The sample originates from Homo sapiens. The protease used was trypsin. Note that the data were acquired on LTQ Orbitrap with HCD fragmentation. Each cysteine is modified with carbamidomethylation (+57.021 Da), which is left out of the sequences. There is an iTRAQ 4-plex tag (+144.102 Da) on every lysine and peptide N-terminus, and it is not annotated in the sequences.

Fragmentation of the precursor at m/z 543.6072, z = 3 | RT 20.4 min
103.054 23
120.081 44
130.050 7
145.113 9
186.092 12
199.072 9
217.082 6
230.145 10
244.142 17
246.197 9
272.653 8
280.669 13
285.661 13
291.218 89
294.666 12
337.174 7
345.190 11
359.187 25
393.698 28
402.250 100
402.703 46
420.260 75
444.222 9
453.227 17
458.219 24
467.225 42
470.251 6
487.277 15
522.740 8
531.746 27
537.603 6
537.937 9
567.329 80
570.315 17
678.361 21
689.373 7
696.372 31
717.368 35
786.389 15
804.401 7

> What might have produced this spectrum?
RGETESEEFEK (confidence 99%)

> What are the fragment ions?
immonium F = 120.081, int. ES-H2O = 199.072, int. ES = 217.082, b3^2 = 244.142, b4-H2O^2 = 285.661, y1 = 291.218, b4^2 = 294.666, b5^2 = 359.187, b6-H2O^2 = 393.698, y2-H2O = 402.250, b6^2 = 402.703, y2 = 420.260, b7-H2O^2 = 458.219, b7^2 = 467.225, b3-NH3 = 470.251, b3 = 487.277, b8-H2O^2 = 522.740, b8^2 = 531.746, parent-H2O^3 = 537.603, parent-NH3^3 = 537.937, y3 = 567.329, b4-H2O = 570.315, y4-H2O = 678.361, a5 = 689.373, y4 = 696.372, b5 = 717.368, b6-H2O = 786.389, b6 = 804.401

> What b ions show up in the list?
b3, b4, b5, b6, b7 and b8.

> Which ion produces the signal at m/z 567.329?
mz=567.329; ion=y3; description=the last 3 residues (FEK), charge 1+